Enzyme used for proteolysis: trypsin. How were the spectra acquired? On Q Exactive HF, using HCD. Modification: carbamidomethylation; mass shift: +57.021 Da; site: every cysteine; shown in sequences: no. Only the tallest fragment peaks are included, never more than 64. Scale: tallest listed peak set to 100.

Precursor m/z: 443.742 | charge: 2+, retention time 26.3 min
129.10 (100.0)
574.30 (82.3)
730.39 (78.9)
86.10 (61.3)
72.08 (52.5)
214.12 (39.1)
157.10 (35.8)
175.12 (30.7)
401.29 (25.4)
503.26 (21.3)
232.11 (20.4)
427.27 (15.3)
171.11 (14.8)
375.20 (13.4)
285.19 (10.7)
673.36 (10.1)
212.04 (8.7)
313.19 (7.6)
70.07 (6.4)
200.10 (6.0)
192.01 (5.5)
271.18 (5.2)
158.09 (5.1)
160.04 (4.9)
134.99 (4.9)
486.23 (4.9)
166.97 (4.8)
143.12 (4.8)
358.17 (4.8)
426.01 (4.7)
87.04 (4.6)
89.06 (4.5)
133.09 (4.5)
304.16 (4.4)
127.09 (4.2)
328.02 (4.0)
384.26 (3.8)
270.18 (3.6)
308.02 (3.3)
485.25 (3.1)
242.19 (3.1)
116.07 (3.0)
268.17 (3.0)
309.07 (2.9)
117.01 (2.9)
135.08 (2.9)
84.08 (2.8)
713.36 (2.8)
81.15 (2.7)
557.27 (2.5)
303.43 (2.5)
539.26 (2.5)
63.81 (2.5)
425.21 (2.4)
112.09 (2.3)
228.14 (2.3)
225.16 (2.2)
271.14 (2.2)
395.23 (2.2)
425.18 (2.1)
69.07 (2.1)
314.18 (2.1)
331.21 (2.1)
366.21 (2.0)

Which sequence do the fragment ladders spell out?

Precursor m/z 443.742, charge 2+, neutral mass 885.469 Da.

Start at 19.018 (water plus a proton) and follow the y series from the C-terminus:
y1 175.12: +156.10 = R
y2 304.16: +129.04 = E
y3 375.20: +71.04 = A
y4 503.26: +128.06 = Q
y5 574.30: +71.04 = A
y6 673.36: +99.06 = V
y7 730.39: +57.03 = G
Taking the last y ion from MH+ leaves 156.09 = a gap consistent with R, or G + V

From the N-terminus, the b series, with one proton (1.007) as its origin:
b(n) 157.10: +156.09 = a gap consistent with R, or G + V
b(n) 214.12: +57.02 = G
b(n) 313.19: +99.07 = V

Sequence with mass gaps: [156.09]GVAQAER.

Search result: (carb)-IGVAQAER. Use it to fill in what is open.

Gap 156.09 -> (carb)-I (156.090)
Whole peptide: calculated 885.467 Da, measured 885.469.

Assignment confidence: highly likely, 90%
Assignments: a1 = 129.10 | y5 = 574.30 | y7 = 730.39 | imm L/I = 86.10 | imm V = 72.08 | b2 = 214.12 | b1 = 157.10 | y1 = 175.12 | y4 = 503.26 | int. VA = 171.11 | y3 = 375.20 | a3 = 285.19 | y6 = 673.36 | b3 = 313.19 | int. AQ = 200.10 | y1-NH3 = 158.09 | y4-NH3 = 486.23 | int. VA-CO = 143.12 | y3-NH3 = 358.17 | y2 = 304.16 | y4-H2O = 485.25 | y7-NH3 = 713.36 | y5-NH3 = 557.27 | imm R-NH3 = 112.09 | int. GVA = 228.14 | int. AQA = 271.14 | b4-H2O = 366.21